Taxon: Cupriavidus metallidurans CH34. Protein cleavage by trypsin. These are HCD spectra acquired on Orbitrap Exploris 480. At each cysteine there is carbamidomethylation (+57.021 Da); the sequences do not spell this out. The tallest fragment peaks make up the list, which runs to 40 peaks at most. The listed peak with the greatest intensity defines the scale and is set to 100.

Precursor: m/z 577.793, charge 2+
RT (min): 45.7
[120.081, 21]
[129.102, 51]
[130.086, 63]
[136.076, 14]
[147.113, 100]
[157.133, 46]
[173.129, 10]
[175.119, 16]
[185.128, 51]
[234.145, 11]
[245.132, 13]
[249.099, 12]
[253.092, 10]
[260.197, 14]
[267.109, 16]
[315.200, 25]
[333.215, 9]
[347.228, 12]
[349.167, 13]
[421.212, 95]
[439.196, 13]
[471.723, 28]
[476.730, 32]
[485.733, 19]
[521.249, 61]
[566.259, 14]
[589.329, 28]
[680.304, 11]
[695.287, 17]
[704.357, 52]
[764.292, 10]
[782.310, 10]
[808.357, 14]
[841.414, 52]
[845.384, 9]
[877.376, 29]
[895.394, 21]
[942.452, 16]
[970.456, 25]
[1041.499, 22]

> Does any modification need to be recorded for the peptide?
No reportable modification.

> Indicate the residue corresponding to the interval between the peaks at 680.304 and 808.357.
The gap is 128.053, which matches glutamine (Q), residue mass 128.059.

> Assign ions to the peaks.
147.113 y1, 260.197 y2, 347.228 y3, 589.329 y5, 704.357 y6, 841.414 y7, 421.212 y7^2+, 970.456 y8, 485.733 y8^2+, 1041.499 y9, 521.249 y9^2+, 185.128 b2, 566.259 b5, 680.304 b6, 808.357 b7, 895.394 b8, 129.102 y1-H2O, 130.086 y1-NH3, 476.730 y8-H2O^2+, 877.376 b8-H2O, 439.196 b8-H2O^2+, 157.133 a2, 249.099 int. EH-H2O, 253.092 int. HD, 267.109 int. EH

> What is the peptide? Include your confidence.
* IAEHDNQSIK	99%